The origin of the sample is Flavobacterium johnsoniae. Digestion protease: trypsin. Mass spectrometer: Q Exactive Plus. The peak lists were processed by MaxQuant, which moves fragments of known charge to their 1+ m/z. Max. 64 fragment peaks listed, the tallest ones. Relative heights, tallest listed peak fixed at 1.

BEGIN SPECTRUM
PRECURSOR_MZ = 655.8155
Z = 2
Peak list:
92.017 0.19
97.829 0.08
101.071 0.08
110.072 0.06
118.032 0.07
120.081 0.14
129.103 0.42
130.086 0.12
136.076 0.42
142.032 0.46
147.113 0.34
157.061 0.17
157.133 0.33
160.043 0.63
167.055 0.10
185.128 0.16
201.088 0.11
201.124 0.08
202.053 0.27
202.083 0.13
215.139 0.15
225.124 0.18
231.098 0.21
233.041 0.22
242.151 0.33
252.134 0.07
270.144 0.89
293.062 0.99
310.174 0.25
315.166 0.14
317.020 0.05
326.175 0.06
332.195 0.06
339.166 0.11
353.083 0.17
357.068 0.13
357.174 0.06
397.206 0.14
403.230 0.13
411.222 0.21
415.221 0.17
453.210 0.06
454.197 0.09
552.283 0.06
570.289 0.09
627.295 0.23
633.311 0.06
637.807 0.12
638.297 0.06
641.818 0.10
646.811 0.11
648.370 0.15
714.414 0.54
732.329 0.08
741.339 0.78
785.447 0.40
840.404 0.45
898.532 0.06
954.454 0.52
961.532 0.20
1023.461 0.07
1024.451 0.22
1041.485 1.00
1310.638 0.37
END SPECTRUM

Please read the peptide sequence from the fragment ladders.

The uncharged mass of the precursor at m/z 655.8155 (2+) is 1309.616 Da.

The y series goes from the C-terminus, and its starting value is water plus a proton (19.018):
y1 147.113: +128.095 = K
y2 310.174: +163.061 = Y
y3 411.222: +101.048 = T
y5 627.295: +216.073 = a gap, perhaps D + T, or E + S
y6 741.339: +114.044 = N
y7 840.404: +99.065 = V
y8 954.454: +114.050 = N
y9 1041.485: +87.031 = S
The gap from the last y ion to the whole peptide (MH+) is 269.14, which corresponds to an unassigned stretch

The b ladder begins at 1.007 (a proton) and is read from the N-terminus:
b1 157.061: +156.054 = Q with the terminal +27.99
b2 270.144: +113.083 = L/I
b3 357.174: +87.030 = S
b5 570.289: +213.115 = a gap, perhaps G + R, or N + V

Reading, N- to C-terminus: [Formyl]-QLSNVN(216.073 Da)TYK (unresolved stretches are given as masses). Any L could be I.

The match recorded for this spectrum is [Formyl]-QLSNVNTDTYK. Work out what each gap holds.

The gap of 216.073 is TD, calculated 216.075.
Total: 1309.615 Da calculated, 1309.616 Da from the precursor.

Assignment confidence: fairly high
Fragment annotation: [(1041.485, "y9"), (270.144, "b2"), (741.339, "y6"), (954.454, "y8"), (840.404, "y7"), (136.076, "Imm-Y"), (129.103, "y1-H2O"), (147.113, "y1"), (242.151, "a2"), (310.174, "y2"), (627.295, "y5"), (1024.451, "y9-NH3"), (411.222, "y3"), (157.061, "b1"), (315.166, "int(LSN)"), (202.083, "int(SN)"), (130.086, "y1-NH3"), (339.166, "b3-H2O"), (646.811, "p-H2O^2"), (570.289, "b5"), (454.197, "b4-NH3"), (101.071, "Imm-Q"), (201.124, "int(LS)"), (252.134, "b2-H2O"), (1023.461, "y9-H2O"), (357.174, "b3"), (552.283, "b5-H2O"), (453.210, "b4-H2O")]